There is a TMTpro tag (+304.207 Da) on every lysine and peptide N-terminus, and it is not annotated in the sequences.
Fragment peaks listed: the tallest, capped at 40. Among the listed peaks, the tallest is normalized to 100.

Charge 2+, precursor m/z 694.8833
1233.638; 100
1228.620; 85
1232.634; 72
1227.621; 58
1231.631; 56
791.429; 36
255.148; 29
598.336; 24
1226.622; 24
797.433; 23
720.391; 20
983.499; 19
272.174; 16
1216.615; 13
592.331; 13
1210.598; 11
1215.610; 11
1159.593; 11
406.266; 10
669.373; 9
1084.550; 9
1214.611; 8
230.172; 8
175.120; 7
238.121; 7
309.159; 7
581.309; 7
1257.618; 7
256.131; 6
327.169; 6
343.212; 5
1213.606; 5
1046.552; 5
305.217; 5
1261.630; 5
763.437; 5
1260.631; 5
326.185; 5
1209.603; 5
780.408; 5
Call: TGEQAPASAPR, 99%
Mods: only the fixed ones | Chemical formula: C52[13C]7H98N16[15N]2O20 | Monoisotopic mass: 1387.7380 Da | Precursor error: +10.1 ppm | Explained intensity: 34% | Cleavages seen: 7 of 10 | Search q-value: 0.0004 | Measured neutral mass: 1387.752 Da | Order not fixed by the main ion series: G2-E3, P6-S8
Marked peaks: y1 at 175.120, int PAS-18 at 238.121, y2-17 at 255.148, int PAS at 256.131, y2 at 272.174, cleaved tag at 305.217, y3-17 at 326.185, int APAS at 327.169, y3 at 343.212, b1 at 406.266, y6-17 at 581.309, b3 at 592.331, y6 at 598.336, y7 at 669.373, b4 at 720.391, a5 at 763.437, y8-17 at 780.408, b5 at 791.429, y8 at 797.433, y10 at 983.499, b8 at 1046.552

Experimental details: The sample was prepared from Mus musculus. Recorded for this sample: run type: fraction series; material: neocortex; fraction: basic pH fraction 30. Digestion protease: trypsin. Fragment spectra were generated by HCD and measured on Orbitrap Exploris 480.